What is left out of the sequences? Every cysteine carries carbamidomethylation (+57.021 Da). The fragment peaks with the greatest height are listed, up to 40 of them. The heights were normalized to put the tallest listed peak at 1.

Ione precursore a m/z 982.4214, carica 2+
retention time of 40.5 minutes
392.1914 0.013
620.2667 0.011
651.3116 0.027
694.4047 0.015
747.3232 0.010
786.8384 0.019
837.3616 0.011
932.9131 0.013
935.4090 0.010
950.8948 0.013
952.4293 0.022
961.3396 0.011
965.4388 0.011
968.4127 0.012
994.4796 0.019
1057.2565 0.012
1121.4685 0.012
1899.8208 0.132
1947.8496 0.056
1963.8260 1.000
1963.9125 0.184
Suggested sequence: SFGSGEM(ox)VCGERPMFEK
Confidence in the match: 0.55
Neutral mass: 1962.828 Da
Assignments:
m/z 651.3116: y5
m/z 1963.8260: parent

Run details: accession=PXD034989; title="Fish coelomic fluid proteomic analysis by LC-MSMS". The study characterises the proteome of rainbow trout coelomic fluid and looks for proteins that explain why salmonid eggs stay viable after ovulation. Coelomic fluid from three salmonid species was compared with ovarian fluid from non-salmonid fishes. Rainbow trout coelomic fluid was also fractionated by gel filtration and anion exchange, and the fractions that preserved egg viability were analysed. The digesting enzyme was trypsin. The mass spectrometer was timsTOF Pro.